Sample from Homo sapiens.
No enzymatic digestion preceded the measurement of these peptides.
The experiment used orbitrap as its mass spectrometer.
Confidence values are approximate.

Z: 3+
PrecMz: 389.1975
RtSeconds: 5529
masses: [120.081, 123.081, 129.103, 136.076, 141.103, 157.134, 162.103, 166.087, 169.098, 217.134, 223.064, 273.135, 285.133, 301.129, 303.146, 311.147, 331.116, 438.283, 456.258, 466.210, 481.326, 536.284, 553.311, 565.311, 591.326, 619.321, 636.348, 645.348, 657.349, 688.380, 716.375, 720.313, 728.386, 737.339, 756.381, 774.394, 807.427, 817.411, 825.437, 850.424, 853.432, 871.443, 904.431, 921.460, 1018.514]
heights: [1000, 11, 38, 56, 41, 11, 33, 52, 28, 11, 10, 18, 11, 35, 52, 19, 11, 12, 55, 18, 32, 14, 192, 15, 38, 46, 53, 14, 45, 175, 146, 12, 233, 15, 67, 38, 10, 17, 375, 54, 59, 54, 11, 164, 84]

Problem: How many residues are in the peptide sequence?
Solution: Peptide length = 9 residues.

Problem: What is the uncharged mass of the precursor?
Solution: 1164.571 Da = 3 × (m/z − 1.00728).

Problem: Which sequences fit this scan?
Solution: FPAIRDYHF [high, 99%]

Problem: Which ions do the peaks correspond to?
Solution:
imm F	120.08
imm Y	136.08
internal-PA-CO	141.10
y(1)	166.09
internal-PA	169.10
a(2)	217.13
internal-YH-CO	273.14
y(2)-H2O	285.13
internal-YH	301.13
y(2)	303.15
internal-PAIR	438.28
internal-AIRD	456.26
y(3)	466.21
internal-PAIRD	553.31
internal-PAIRDY	716.38
y(5)-NH3	720.31
y(5)	737.34
y(6)	850.42
y(7)-NH3	904.43
y(7)	921.46
y(8)	1018.51

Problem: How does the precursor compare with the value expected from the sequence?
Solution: That is an error of -0.8 ppm, since the calculated m/z is 389.1978.

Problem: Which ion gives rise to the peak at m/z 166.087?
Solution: The signal at m/z 166.087 corresponds to y(1), namely the last residue (F), charge 1+.

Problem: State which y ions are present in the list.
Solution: y1, y2, y3, y5, y6, y7 and y8.